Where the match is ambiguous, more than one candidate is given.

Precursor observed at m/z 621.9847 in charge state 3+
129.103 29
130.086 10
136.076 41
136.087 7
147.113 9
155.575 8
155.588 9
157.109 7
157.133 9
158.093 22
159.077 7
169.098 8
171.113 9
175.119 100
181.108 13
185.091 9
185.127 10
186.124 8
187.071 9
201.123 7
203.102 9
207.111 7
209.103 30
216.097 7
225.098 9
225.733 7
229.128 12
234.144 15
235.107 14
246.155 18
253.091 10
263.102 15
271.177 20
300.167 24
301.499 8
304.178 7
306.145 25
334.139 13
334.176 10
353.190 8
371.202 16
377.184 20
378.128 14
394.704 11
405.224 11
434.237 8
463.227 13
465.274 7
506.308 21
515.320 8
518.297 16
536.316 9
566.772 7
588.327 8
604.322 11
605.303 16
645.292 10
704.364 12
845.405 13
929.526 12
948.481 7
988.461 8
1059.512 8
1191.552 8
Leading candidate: HALTLHDQTDFTLHSK
Assignment confidence: 0.99
Modifications: none | Theoretical neutral mass: 1862.9275 Da | Error: +2.6 ppm | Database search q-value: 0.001 | Measured neutral mass: 1862.932 Da
Peak identities:
- 147.113: y1+
- 234.144: y2+
- 371.202: y3+
- 948.481: y8+
- 1191.552: y10+
- 209.103: b2+
- 536.316: b5+
- 394.704: b7++
- 566.772: b10++
- 129.103: y1-H2O+
- 130.086: y1-NH3+
- 353.190: y3-H2O+
- 1059.512: y9-NH3+
- 304.178: b3-H2O+
- 405.224: b4-H2O+
- 181.108: a2+

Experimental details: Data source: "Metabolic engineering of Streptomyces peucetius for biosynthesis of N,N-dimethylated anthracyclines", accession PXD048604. Organism(s): Streptomyces peucetius subsp. caesius. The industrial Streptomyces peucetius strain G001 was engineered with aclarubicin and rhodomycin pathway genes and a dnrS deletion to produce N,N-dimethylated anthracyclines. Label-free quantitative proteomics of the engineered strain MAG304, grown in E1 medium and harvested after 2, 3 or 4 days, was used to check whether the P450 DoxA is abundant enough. The sample was digested using trypsin. Recorded with HCD fragmentation (instrument: Q Exactive HF).